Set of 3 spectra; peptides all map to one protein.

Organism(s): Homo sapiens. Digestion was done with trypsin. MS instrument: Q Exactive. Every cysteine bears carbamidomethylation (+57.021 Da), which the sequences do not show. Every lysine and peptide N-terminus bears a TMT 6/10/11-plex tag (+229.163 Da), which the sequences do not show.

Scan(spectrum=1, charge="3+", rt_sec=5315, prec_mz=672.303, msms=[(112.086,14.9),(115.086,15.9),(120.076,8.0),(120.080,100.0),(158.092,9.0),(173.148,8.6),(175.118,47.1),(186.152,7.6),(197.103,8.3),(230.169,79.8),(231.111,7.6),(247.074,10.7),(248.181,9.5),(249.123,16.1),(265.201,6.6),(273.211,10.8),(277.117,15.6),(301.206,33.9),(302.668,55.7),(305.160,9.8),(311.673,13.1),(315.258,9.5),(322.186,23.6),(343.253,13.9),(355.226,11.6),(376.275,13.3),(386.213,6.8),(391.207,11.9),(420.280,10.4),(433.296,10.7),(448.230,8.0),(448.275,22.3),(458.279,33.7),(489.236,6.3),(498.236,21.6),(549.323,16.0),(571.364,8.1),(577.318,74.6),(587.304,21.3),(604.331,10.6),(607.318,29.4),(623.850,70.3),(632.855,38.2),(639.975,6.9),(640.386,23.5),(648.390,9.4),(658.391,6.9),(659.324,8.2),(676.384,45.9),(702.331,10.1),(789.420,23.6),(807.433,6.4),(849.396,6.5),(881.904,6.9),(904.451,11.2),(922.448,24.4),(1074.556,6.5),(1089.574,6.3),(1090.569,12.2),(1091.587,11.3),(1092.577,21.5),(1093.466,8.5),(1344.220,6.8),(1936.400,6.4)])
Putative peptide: AFEVMDEFDGRS(ph)FR (99%)
Fragment assignments: 175.118 -> y_1; 322.186 -> y_2; 301.206 -> b_1; 448.275 -> b_2; 577.318 -> b_3; 676.384 -> b_4; 922.448 -> b_6; 158.092 -> y_1-NH3; 305.160 -> y_2-NH3; 391.207 -> y_3-H3PO4; 604.331 -> y_5-H3PO4; 302.668 -> y_5-H3PO4 2+; 498.236 -> y_8-H3PO4 2+; 789.420 -> b_5-H2O; 273.211 -> a_1; 420.280 -> a_2; 549.323 -> a_3; 648.390 -> a_4; 247.074 -> int MD; 249.123 -> int FE-CO; 277.117 -> int FE; 112.086 -> R-NH3 immonium; 120.080 -> F immonium; 230.169 -> cleaved tag

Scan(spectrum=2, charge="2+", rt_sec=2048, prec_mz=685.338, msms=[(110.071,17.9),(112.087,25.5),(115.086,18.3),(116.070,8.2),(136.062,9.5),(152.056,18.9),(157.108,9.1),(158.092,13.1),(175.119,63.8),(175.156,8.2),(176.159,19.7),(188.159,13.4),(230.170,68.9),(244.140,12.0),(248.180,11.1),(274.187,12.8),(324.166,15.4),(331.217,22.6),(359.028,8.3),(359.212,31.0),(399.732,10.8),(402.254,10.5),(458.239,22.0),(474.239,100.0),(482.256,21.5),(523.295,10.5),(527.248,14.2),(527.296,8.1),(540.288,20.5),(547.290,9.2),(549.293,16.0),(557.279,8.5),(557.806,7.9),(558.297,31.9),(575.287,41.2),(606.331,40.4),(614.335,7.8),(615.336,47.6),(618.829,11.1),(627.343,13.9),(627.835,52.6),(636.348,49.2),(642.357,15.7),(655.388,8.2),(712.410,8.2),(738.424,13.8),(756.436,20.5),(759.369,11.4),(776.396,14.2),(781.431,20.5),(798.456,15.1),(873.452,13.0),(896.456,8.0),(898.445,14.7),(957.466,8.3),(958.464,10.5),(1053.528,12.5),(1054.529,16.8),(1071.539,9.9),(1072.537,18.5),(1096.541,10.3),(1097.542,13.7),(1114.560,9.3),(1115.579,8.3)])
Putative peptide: EDTPSRLS(ph)R (99%)
Fragment assignments: 175.119 -> y_1; 359.212 -> b_1; 474.239 -> b_2; 575.287 -> b_3; 759.369 -> b_5; 458.239 -> b_6 2+; 157.108 -> y_1-H2O; 158.092 -> y_1-NH3; 244.140 -> y_2-H3PO4; 798.456 -> y_7-H3PO4; 399.732 -> y_7-H3PO4 2+; 557.279 -> b_3-H2O; 898.445 -> b_6-NH3; 549.293 -> b_8-H3PO4 2+; 331.217 -> a_1; 547.290 -> a_3; 636.348 -> prec-H3PO4 2+; 112.087 -> R-NH3 immonium; 230.170 -> cleaved tag

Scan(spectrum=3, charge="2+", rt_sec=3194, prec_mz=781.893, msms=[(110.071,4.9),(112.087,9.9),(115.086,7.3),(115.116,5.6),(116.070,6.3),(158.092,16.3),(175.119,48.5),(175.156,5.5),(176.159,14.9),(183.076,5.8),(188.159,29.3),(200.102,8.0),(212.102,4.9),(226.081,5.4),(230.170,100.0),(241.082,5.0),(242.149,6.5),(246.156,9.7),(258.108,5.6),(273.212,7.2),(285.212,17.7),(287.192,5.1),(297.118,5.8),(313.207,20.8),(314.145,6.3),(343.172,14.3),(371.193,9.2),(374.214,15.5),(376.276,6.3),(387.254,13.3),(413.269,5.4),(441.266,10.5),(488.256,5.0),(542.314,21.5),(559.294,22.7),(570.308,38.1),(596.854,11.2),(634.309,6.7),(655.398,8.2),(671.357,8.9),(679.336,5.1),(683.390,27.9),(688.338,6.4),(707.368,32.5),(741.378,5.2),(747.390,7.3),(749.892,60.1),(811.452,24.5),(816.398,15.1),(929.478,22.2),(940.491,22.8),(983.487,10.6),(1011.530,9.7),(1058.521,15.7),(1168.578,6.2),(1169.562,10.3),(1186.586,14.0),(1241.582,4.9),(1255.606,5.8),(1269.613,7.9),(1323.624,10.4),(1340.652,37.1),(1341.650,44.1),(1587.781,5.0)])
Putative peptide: M(ox)QELQEAQNAR (99%)
Fragment assignments: 175.119 -> y_1; 246.156 -> y_2; 488.256 -> y_4; 559.294 -> y_5; 688.338 -> y_6; 816.398 -> y_7; 929.478 -> y_8; 1058.521 -> y_9; 1186.586 -> y_10; 634.309 -> b_3; 747.390 -> b_4; 158.092 -> y_1-NH3; 343.172 -> y_3-NH3; 1168.578 -> y_10-H2O; 1169.562 -> y_10-NH3; 441.266 -> b_2-CH4SO; 570.308 -> b_3-CH4SO; 683.390 -> b_4-CH4SO; 811.452 -> b_5-CH4SO; 940.491 -> b_6-CH4SO; 1011.530 -> b_7-CH4SO; 749.892 -> prec-CH4SO 2+; 314.145 -> int AQN; 371.193 -> int QEL; 112.087 -> R-NH3 immonium; 230.170 -> cleaved tag

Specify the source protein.
Tight junction protein 2 (TJP2, Q9UDY2).

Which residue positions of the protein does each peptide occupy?
AFEVMDEFDGRSFR (139-152), EDTPSRLSR (443-451), MQELQEAQNAR (1097-1107).

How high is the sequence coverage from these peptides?
Covered residues: 34/1190 (3%).